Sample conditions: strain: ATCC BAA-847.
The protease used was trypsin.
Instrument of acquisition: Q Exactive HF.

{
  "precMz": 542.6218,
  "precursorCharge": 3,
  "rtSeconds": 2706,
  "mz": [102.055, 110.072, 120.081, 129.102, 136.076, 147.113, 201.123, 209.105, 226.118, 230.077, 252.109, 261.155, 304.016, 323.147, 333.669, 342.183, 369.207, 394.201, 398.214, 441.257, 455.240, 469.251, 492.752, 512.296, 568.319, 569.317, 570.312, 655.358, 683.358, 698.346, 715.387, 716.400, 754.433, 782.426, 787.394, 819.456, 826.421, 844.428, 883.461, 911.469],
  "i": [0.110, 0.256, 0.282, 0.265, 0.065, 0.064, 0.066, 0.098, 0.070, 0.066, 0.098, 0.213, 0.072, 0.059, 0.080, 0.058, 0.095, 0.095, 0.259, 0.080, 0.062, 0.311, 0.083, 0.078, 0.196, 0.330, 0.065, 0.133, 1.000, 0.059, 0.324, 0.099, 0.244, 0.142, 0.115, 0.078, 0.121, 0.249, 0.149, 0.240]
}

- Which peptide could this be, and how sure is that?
  GRLNAGNVEFVAHNK - 99%

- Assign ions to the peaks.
  147.113 is y1, 261.155 is y2, 398.214 is y3, 469.251 is y4, 568.319 is y5, 715.387 is y6, 844.428 is y7, 441.257 is b4, 512.296 is b5, 569.317 is b6, 683.358 is b7, 342.183 is b7^2+, 782.426 is b8, 911.469 is b9, 129.102 is y1-H2O, 826.421 is y7-H2O, 333.669 is b7-NH3^2+, 655.358 is a7, 754.433 is a8, 209.105 is int AH, 252.109 is int HN, 323.147 is int AHN, 455.240 is int FVAH, 102.055 is E immonium, 110.072 is H immonium, 120.081 is F immonium

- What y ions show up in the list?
  y1, y2, y3, y4, y5, y6 and y7.

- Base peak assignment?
  The ion b7 gives the peak at m/z 683.358; it corresponds to the first 7 residues (GRLNAGN), charge 1+.

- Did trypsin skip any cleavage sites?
  The peptide has 1, after R2.